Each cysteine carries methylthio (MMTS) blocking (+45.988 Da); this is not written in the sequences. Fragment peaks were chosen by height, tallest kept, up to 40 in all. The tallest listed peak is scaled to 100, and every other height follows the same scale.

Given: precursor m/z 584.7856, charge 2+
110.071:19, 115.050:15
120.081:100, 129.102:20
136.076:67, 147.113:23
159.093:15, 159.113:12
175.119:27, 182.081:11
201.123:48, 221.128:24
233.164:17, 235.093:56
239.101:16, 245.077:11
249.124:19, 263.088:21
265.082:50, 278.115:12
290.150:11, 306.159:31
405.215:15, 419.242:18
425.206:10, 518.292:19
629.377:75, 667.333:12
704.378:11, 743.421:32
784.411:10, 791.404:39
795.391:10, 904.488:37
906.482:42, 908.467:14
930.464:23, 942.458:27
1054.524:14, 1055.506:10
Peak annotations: 120.081 imm. F; 629.377 y5+; 136.076 imm. Y; 235.093 a2+; 906.482 y7+; 743.421 y6+; 175.119 y1+; 263.088 b2+; 419.242 y3+; 278.115 int YN; 245.077 b2-H2O+
Rank 1: CIYNPLPFR
Confidence: 98%
Other candidates: nothing close
Calculated monoisotopic mass: 1167.5569 Da | Mass error: -0.2 ppm | Matched intensity: 44% | Backbone bonds with an ion: 5 of 8 | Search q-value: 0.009 | Observed mass: 1167.557 Da

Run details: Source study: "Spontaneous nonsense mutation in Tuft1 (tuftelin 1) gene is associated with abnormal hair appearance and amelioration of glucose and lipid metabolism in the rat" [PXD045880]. The sample material stems from Rattus norvegicus. Sample details: strain: BXH6 recombinant inbred; material: liver; genotype: wild type. Enzyme: trypsin. MS/MS on Orbitrap Exploris 480, fragmentation by HCD.